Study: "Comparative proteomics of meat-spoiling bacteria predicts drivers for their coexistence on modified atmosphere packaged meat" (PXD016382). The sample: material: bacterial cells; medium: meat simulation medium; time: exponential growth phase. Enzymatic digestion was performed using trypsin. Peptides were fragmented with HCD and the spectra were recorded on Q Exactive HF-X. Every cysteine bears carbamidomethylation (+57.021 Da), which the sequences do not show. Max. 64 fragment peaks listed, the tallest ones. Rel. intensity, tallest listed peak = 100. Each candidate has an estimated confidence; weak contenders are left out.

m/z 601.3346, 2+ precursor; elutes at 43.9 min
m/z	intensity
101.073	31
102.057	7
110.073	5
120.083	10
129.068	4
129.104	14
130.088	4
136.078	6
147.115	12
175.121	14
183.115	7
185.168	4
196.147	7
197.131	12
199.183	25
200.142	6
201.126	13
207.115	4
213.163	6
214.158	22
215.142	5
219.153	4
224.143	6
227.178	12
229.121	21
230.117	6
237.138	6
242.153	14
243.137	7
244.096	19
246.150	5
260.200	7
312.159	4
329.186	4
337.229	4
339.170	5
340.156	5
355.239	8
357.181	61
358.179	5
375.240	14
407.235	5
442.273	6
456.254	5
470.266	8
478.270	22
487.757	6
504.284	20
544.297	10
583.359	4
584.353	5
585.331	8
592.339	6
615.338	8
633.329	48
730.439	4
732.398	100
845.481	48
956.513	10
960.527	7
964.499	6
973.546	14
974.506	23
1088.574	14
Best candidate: LDQIVEESLR (0.99)
Mods: none | Error: +16.3 ppm | Share of listed intensity explained: 65% | Bond coverage: 8 of 9 | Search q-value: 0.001 | From protein: Phosphate ABC transporter ATP-binding protein PstB (pstB, A0AAW9K905) | Location: 123-132 | Measured neutral mass: 1200.655 Da
Annotation:
101.073	31	Imm-Q
102.057	7	Imm-E
110.073	5	?
120.083	10	?
129.068	4	?
129.104	14	?
130.088	4	?
136.078	6	?
147.115	12	?
175.121	14	y1
183.115	7	?
185.168	4	int. IV-CO
196.147	7	?
197.131	12	?
199.183	25	?
200.142	6	?
201.126	13	a2
207.115	4	?
213.163	6	int. IV
214.158	22	int. QI-CO
215.142	5	?
219.153	4	?
224.143	6	?
227.178	12	?
229.121	21	b2
230.117	6	?
237.138	6	?
242.153	14	int. QI
243.137	7	?
244.096	19	int. DQ
246.150	5	?
260.200	7	?
312.159	4	?
329.186	4	a3
337.229	4	?
339.170	5	b3-H2O
340.156	5	b3-NH3
355.239	8	?
357.181	61	b3
358.179	5	?
375.240	14	y3
407.235	5	?
442.273	6	a4
456.254	5	int. DQIV
470.266	8	b4
478.270	22	y8-H2O^2
487.757	6	?
504.284	20	y4
544.297	10	?
583.359	4	?
584.353	5	?
585.331	8	?
592.339	6	?
615.338	8	?
633.329	48	y5
730.439	4	?
732.398	100	y6
845.481	48	y7
956.513	10	y8-NH3
960.527	7	?
964.499	6	?
973.546	14	y8
974.506	23	?
1088.574	14	y9